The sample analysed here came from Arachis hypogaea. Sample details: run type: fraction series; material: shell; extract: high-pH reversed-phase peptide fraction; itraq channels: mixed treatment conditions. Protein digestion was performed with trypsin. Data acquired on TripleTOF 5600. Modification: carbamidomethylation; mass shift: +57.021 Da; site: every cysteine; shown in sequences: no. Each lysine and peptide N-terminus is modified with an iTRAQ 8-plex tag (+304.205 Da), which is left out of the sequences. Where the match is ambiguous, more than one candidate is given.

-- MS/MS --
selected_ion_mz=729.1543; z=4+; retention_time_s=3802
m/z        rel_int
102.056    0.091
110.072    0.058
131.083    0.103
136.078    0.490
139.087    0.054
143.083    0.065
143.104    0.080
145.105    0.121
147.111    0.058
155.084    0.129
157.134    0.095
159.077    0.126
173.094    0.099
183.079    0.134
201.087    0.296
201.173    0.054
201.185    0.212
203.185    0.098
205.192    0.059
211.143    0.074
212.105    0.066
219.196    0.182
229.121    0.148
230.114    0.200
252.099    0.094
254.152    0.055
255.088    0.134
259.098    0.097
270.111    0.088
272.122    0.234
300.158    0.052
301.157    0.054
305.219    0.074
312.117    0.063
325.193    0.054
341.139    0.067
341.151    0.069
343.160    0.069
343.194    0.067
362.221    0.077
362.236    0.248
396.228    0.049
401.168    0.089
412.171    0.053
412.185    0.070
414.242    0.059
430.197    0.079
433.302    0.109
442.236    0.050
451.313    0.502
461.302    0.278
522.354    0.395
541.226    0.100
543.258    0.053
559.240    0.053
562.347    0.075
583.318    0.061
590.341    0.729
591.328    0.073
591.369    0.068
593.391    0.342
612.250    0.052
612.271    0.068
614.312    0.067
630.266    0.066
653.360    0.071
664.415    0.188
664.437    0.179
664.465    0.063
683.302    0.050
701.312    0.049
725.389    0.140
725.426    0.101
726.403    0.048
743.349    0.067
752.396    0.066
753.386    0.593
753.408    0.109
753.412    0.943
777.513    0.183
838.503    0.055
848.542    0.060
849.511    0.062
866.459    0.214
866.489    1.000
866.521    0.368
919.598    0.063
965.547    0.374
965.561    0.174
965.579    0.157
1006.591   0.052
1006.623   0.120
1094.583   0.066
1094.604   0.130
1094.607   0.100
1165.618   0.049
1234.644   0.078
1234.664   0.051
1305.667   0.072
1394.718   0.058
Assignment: GVEYLVEASAAEAEAISAALAAAK
How sure: 99%
PTMs: only the fixed ones; Elemental formula: C115[13C]14H213N31[15N]2O42; Explained intensity: 43%; Stretches of unproven order: S9-I16
Labelled peaks: b5+ 866.489, b3+ 590.341, y1+ 451.313, immonium Y 136.078, y2+ 522.354, y3+ 593.391, b2+ 461.302, b1+ 362.236, int AAE 272.122, int ASA 230.114, y5+ 777.513, y4+ 664.437, b6+ 965.561, b7+ 1094.604, y8+ 1006.623, a2+ 433.302, b4+ 753.408, immonium E 102.056, int AEAE 401.168, a3+ 562.347, int AAEA 343.160, int AISA 343.194, int ASA-H2O 212.105, y7+ 919.598, y6+ 848.542, a5+ 838.503, b9-H2O+ 1234.664, b8+ 1165.618